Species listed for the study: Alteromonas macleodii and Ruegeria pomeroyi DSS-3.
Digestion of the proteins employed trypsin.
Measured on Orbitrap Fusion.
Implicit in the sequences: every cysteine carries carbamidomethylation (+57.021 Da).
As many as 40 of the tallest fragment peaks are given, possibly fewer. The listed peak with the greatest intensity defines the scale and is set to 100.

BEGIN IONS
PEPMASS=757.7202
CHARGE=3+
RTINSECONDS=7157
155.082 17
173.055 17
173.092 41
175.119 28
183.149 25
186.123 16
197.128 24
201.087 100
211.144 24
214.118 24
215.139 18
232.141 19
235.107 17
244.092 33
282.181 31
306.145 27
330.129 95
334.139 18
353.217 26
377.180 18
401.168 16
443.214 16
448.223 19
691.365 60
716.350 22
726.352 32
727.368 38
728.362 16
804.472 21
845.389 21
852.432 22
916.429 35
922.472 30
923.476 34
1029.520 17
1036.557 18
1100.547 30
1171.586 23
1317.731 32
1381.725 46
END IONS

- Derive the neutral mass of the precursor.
  It comes to 2270.139 Da, via (m/z − 1.00728) × 3.

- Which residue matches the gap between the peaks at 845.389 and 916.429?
  Here the gap is 71.040, a match for alanine (A) with its residue mass of 71.037.

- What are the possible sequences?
  AEEIAAAYAPLAALAEGVHM[Oxidation]TR
Estimated confidence: 0.99
Close rivals: none close

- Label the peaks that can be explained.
  201.087	b(2)
330.129	b(3)
691.365	y(13)(2+)
1381.725	y(13)
173.092	a(2)
916.429	y(8)
1317.731	y(13)-64
282.181	internal-APL
175.119	y(1)
306.145	internal-AAY
353.217	internal-APLA
183.149	internal-PL-28
211.144	internal-PL
214.118	internal-AAA
1171.586	b(12)
852.432	y(8)-64
716.350	y(6)
845.389	y(7)
377.180	internal-AAAY
1036.557	y(10)-64
235.107	internal-AY
1029.520	y(9)
443.214	b(4)

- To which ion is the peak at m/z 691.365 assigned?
  You are looking at y(13)(2+) at m/z 691.365, which corresponds to the last 13 residues (PLAALAEGVHMTR), charge 2+.